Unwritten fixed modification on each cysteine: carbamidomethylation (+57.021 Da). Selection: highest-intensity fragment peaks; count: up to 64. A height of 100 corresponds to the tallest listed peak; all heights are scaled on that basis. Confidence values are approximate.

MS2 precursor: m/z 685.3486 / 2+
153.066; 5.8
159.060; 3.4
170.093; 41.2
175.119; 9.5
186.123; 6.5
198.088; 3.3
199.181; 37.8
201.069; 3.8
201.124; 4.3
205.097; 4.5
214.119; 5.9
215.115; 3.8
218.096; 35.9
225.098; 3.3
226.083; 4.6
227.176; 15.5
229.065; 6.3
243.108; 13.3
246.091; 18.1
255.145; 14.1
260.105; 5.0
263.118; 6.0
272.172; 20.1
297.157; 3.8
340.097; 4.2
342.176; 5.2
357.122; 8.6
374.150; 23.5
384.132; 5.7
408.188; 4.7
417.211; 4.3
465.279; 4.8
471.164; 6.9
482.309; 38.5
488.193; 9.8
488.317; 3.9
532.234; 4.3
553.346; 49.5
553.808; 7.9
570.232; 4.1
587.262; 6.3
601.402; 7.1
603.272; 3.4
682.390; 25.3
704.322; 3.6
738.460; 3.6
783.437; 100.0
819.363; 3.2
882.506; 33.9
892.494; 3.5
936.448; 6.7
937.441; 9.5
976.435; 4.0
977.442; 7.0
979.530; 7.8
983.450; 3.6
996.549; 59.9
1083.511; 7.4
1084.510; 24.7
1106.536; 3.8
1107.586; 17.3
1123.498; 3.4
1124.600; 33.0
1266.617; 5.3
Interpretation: NMQNVTEAPLPR
Chance of being right: 99%
Other contenders: -
Calculated mass: 1368.6820 Da; Matched intensity: 68%; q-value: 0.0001; Source protein: Proteasome beta subunit (100101166, Q1HQ18); Neutral mass: 1368.683 Da
Explained peaks: 175.119: y1 | 272.172: y2 | 482.309: y4 | 553.346: y5 | 682.390: y6 | 783.437: y7 | 882.506: y8 | 996.549: y9 | 1124.600: y10 | 246.091: b2 | 374.150: b3 | 488.193: b4 | 587.262: b5 | 255.145: y2-NH3 | 465.279: y4-NH3 | 979.530: y9-NH3 | 1107.586: y10-NH3 | 229.065: b2-NH3 | 357.122: b3-NH3 | 471.164: b4-NH3 | 570.232: b5-NH3 | 218.096: a2 | 186.123: internal-NV-CO | 201.124: internal-VT | 214.119: internal-NV | 215.115: internal-QN-CO | 243.108: internal-QN | 260.105: internal-MQ | 342.176: internal-QNV

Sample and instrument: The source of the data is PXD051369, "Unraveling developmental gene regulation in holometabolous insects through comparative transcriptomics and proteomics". Sampled organism(s): Bombyx mori. Conditions of this sample: material: whole animal; time: egg, freshly laid (white); stage: egg. Enzyme used for proteolysis: trypsin. Acquired on Orbitrap Exploris 480 with HCD.